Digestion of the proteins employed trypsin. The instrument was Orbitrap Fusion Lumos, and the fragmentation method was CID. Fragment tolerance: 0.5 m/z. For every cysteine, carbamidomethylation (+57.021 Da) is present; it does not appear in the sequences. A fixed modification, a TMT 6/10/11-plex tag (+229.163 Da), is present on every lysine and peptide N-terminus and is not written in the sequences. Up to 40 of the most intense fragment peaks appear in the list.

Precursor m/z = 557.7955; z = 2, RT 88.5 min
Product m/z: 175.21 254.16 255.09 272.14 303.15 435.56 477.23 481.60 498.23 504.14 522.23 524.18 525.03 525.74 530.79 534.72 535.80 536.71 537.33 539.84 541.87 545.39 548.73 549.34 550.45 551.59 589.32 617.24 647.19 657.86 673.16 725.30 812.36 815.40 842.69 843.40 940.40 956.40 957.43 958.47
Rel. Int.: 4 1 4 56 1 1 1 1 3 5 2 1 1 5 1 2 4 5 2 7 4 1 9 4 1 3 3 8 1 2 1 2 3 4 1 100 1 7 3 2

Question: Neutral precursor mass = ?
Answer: The neutral mass is 1113.576 Da, from (m/z − 1.00728) × 2.

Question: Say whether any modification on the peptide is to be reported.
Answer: No, there is none to report.

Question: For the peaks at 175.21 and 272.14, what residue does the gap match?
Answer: The residue mass of proline (P) is 97.05, which matches the gap of 96.93.

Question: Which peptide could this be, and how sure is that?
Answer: CNLPEPR
Confidence in the match: 0.95

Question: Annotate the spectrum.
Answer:
mz,ion
175.21,y1
272.14,y2
498.23,y4
504.14,b2
617.24,b3
843.40,b5
940.40,b6
255.09,y2-NH3
589.32,a3
815.40,a5
548.73,p-H2O^2